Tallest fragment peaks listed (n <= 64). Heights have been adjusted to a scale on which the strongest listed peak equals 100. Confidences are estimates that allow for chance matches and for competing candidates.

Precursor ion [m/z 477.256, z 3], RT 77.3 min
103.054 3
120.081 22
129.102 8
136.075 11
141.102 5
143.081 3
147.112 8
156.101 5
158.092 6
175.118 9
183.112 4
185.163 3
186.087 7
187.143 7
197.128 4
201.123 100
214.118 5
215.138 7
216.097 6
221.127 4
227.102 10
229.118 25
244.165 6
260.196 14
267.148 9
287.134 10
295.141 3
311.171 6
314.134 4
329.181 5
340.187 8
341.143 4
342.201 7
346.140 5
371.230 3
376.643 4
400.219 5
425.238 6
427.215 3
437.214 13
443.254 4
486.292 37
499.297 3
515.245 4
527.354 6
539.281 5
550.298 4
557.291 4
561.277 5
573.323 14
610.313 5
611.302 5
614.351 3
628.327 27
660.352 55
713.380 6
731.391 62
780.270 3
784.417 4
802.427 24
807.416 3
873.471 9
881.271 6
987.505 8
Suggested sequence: DILTNAAASSPELK (very high, 99%)
Modifications: none; Elemental formula: C61H104N16O23; Backbone bonds with an ion: 11 of 13; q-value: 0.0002; Order not fixed by the main ion series: D1-I2, P11-E12
Interpreted peaks: 129.10 [y1-H2O] | 143.08 [internal AA] | 147.11 [y1] | 158.09 [internal NA-CO] | 186.09 [internal NA] | 187.14 [internal LT-CO] | 197.13 [internal LT-H2O] | 201.12 [a2] | 214.12 [internal AAA] | 215.14 [internal LT] | 216.10 [internal TN] | 227.10 [internal PE] | 229.12 [b2] | 260.20 [y2] | 287.13 [internal TNA] | 311.17 [internal LTN-H2O] | 314.13 [internal SPE] | 329.18 [internal LTN] | 340.19 [internal PEL] | 342.20 [b3] | 371.23 [y3-H2O] | 400.22 [internal LTNA] | 425.24 [b4-H2O] | 427.22 [internal SPEL] | 486.29 [y4] | 539.28 [b5-H2O] | 557.29 [b5] | 573.32 [y5] | 610.31 [b6-H2O] | 611.30 [b6-NH3] | 628.33 [b6] | 660.35 [y6] | 713.38 [y7-H2O] | 731.39 [y7] | 784.42 [y8-H2O] | 802.43 [y8] | 873.47 [y9] | 987.51 [y10]

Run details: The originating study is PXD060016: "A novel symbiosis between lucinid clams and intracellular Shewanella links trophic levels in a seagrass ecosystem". Metaproteomic study of gill tissue from the lucinid clam Loripes orbiculatus collected in intertidal seagrass meadows at two sites, characterising the sulfur-oxidizing symbiont and a novel intracellular Shewanella symbiont. Twenty specimens (10 per site) were analysed. Gill proteins extracted in SDT buffer and digested with trypsin by FASP; 800 ng of peptides separated on a 75 cm C18 column with a 140 min gradient; Q Exactive HF data-dependent top-15 HCD acquisition. Sample details: organism: Loripes orbiculatus with symbionts (Candidatus Thiodiazotropha taylori, Shewanella sp.); material: gill tissue; setting: intertidal seagrass sediment. The protease here was trypsin. MS2 spectra: HCD, acquired on Q Exactive HF.